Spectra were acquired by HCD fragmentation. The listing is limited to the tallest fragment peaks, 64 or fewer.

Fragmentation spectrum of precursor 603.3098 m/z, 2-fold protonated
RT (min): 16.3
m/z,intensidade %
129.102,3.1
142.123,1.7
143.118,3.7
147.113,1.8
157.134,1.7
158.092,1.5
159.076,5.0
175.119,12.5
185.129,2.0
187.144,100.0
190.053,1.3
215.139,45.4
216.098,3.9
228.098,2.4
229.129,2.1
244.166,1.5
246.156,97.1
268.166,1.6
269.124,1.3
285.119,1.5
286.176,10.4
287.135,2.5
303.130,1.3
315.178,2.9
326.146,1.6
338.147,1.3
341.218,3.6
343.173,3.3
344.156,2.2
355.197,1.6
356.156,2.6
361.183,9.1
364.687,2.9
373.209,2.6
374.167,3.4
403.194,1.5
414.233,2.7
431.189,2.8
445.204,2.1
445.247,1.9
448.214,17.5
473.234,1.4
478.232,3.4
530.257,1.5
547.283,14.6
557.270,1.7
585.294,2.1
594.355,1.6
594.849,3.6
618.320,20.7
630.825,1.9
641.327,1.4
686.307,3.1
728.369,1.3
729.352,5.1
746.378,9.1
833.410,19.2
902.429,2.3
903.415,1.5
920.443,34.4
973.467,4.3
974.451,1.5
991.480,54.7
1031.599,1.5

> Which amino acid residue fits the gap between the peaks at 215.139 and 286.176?
Delta = 71.037; match: alanine (A) (residue mass 71.037).

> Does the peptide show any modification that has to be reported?
Yes, it has deamidation on N10.

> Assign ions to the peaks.
175.12 is y1 +R; 246.16 is y2 +A; 361.18 is y3 +N(deam); 448.21 is y4 +S; 547.28 is y5 +V; 618.32 is y6 +A; 746.38 is y7 +Q; 833.41 is y8 +S; 920.44 is y9 +S; 991.48 is y10 +A; 215.14 is b2 +TL; 286.18 is b3 +A; 373.21 is b4 +S; 158.09 is y1-NH3; 229.13 is y2-NH3; 343.17 is y3-H2O; 344.16 is y3-NH3; 431.19 is y4-NH3; 530.26 is y5-NH3; 728.37 is y7-H2O; 729.35 is y7-NH3; 364.69 is y7-H2O^2; 902.43 is y9-H2O; 903.42 is y9-NH3; 973.47 is y10-H2O; 974.45 is y10-NH3; 268.17 is b3-H2O; 355.20 is b4-H2O; 641.33 is b7-H2O; 187.14 is a2; 157.13 is internal LA-CO; 159.08 is internal AS; 185.13 is internal LA; 216.10 is internal SQ; 269.12 is internal SQA-H2O; 285.12 is internal SSQ-H2O; 287.14 is internal SQA; 303.13 is internal SSQ; 374.17 is internal ASSQ

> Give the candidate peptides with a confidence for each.
TLASSQAVSN(deam)AR
Probability: 99%

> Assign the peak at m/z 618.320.
The signal at m/z 618.320 corresponds to y6, namely the last 6 residues (AVSNAR), charge 1+.

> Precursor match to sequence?
Referenced to the computed m/z of 603.3097, the error is +0.2 ppm.